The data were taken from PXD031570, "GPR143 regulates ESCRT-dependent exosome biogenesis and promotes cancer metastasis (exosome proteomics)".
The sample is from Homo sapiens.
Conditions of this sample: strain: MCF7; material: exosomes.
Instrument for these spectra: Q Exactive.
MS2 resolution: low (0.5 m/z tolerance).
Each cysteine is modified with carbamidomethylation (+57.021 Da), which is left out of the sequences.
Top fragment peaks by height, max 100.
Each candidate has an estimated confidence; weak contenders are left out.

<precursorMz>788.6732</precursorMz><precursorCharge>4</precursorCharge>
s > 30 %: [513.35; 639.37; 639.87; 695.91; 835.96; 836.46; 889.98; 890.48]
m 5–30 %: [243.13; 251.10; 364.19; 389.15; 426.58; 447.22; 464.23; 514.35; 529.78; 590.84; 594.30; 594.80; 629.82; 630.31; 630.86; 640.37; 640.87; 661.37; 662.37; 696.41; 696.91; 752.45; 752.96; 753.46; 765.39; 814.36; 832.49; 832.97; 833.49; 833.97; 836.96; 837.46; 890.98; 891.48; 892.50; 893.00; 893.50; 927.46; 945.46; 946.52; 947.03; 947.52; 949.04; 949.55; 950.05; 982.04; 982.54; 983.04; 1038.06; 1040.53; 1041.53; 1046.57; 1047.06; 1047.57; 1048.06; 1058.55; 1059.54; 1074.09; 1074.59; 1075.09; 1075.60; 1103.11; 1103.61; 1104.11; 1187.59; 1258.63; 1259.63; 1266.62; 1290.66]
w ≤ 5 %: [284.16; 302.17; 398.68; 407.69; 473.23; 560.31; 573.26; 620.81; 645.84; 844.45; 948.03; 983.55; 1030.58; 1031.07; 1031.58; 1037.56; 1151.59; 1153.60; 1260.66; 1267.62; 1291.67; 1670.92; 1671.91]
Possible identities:
1) NLM[Oxidation]NASTVVKPSIVPVPFT[Phospho]IMKGLTLER	less likely
2) NLM[Oxidation]NASTVVKPS[Phospho]IVPVPFTIMKGLTLER	less likely
3) NLM[Oxidation]NASTVVKPSIVPVPFTIMKGLT[Phospho]LER	less likely
Positional isomers that this scan does not fully resolve.
Fragment annotation for the leading candidate:
560.31: b5
629.82: b12^2
645.84: y11-98^2
832.49: y14-18^2 or y23-98^3
835.96: y22^3
890.48: y15^2
946.52: b9
947.03: b18-18^2
982.04: y17-18^2
1046.57: b19^2 or a10
1074.59: b10
1103.11: b20^2
1258.63: b12
1259.63: b12 iso1
1290.66: y11-98
1291.67: y11-98 iso1